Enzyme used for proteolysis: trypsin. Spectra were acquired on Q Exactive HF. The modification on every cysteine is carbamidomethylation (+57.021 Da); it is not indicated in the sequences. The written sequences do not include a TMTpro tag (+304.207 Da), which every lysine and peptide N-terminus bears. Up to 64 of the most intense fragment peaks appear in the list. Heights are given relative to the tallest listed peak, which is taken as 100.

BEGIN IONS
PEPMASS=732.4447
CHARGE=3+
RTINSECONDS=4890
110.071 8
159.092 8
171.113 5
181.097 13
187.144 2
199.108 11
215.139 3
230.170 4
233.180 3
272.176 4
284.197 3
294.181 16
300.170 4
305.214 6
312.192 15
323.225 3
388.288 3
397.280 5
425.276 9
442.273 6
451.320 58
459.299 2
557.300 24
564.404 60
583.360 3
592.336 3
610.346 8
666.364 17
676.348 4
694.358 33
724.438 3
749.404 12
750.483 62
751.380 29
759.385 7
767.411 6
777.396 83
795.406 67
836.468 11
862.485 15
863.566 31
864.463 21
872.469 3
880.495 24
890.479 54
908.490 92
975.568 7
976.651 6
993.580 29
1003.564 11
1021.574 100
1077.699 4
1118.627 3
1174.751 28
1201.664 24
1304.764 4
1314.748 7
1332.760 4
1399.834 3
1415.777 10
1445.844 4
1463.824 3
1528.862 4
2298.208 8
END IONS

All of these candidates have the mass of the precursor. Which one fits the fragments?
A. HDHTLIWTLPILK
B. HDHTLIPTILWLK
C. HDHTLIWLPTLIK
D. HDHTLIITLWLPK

It is B, HDHTLIPTILWLK. b and y ions matched to peaks: 9 for A, 17 for B, 9 for C and 8 for D.

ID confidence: 0.99
Annotation:
- 110.071: imm(H)
- 159.092: imm(W)
- 171.113: PT-CO internal
- 181.097: PT-H2O internal
- 187.144: TL-CO internal
- 199.108: PT internal
- 215.139: TL internal
- 272.176: LW-CO internal
- 294.181: IPT-H2O internal
- 300.170: LW internal
- 305.214: tag ion
- 312.192: IPT internal
- 425.276: TLIP internal
- 442.273: b1
- 451.320: y1
- 557.300: b2
- 564.404: y2
- 610.346: b8++
- 666.364: a3
- 676.348: b3-H2O
- 694.358: b3
- 724.438: PTILWL internal
- 750.483: y3
- 767.411: a4
- 777.396: b4-H2O
- 795.406: b4
- 863.566: y4
- 880.495: a5
- 890.479: b5-H2O
- 908.490: b5
- 976.651: y5
- 993.580: a6
- 1003.564: b6-H2O
- 1021.574: b6
- 1077.699: y6
- 1118.627: b7
- 1174.751: y7
- 1201.664: b8-H2O
- 1304.764: a9
- 1314.748: b9-H2O
- 1332.760: b9
- 1445.844: b10